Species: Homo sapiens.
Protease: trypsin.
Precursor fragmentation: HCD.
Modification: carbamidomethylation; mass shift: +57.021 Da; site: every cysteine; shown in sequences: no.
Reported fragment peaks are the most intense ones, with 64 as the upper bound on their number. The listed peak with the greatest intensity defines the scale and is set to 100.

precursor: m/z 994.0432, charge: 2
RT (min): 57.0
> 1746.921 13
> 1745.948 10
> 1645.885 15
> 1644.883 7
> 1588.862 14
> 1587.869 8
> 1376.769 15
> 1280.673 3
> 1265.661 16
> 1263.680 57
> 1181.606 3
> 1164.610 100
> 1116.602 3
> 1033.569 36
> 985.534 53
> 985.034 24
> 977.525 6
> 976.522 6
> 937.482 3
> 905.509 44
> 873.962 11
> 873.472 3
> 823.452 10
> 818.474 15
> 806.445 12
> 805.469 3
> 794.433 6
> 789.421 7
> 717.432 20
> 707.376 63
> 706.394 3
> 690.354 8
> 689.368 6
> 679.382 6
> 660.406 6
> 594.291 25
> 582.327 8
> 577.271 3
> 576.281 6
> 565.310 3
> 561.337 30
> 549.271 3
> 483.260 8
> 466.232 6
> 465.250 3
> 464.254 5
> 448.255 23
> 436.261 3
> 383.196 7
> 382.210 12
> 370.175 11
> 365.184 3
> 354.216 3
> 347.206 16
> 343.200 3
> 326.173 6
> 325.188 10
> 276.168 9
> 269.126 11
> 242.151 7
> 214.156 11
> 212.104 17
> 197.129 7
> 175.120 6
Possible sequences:
  QLTGPNLVMQSTGVLTATR - 99%
PTMs: none
Elemental formula: C84H147N25O28S
Mass error: +7.6 ppm
Backbone bonds with an ion: 16 of 18
Protein: Protein EVI2A (EVI2A, P22794)
Location: 201-219
Protein's organism: Homo sapiens
Annotation: 175.12 [y1]; 212.10 [internal PN]; 214.16 [a2]; 242.15 [b2]; 269.13 [internal GPN]; 276.17 [y2]; 325.19 [b3-18]; 326.17 [b3-17]; 343.20 [b3]; 347.21 [y3]; 370.18 [internal TGPN]; 382.21 [b4-18]; 383.20 [b4-17]; 448.26 [y4]; 561.34 [y5]; 594.29 [b6-17]; 660.41 [y6]; 706.39 [b7-18]; 707.38 [b7-17]; 717.43 [y7]; 794.43 [y15^2]; 805.47 [b8-18]; 806.45 [b8-17]; 818.47 [y8]; 873.47 [y17^2]; 905.51 [y9]; 937.48 [b9-17]; 985.03 [p-18^2]; 985.53 [p-17^2]; 1033.57 [y10]; 1164.61 [y11]; 1263.68 [y12]; 1376.77 [y13]; 1587.87 [y15]; 1588.86 [y15 13C]; 1644.88 [y16]; 1745.95 [y17]